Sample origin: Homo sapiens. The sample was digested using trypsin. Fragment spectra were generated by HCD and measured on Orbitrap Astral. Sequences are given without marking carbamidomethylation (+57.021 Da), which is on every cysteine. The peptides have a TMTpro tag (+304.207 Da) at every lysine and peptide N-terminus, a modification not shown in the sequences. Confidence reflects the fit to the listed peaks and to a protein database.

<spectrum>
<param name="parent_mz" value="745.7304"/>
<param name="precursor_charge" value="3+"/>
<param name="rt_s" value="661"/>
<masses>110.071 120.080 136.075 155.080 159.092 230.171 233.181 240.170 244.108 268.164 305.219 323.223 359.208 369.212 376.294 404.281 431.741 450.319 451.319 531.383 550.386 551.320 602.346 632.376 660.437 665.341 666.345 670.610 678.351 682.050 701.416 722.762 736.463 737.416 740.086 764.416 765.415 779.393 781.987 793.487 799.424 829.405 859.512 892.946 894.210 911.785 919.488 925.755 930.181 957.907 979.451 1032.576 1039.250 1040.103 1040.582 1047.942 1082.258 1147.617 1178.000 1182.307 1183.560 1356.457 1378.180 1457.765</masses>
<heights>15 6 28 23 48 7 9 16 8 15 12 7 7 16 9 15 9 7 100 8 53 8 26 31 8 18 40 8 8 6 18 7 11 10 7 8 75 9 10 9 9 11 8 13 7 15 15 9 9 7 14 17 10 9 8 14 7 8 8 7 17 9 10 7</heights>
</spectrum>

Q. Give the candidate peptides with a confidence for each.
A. VM[Oxidation]DVPGLYCSGWVK
Confidence: 99%
Runners-up: none

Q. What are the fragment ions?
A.
451.319 y1
550.386 y2
736.463 y3
793.487 y4
404.281 b1
551.320 b2
666.345 b3
765.415 b4
919.488 b6
1032.576 b7
678.351 y9-18^2
602.346 b3-64
701.416 b4-64
376.294 a1
737.416 a4
155.080 internal-PG
244.108 internal-GW
268.164 internal-PGL
136.075 immonium Y
159.092 immonium W

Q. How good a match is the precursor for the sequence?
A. With a calculated m/z of 745.7314, the error comes to -1.4 ppm.

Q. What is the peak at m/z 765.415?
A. mz=765.415; ion=b4; description=the first 4 residues (VMDV), charge 1+

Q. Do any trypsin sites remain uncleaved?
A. None present.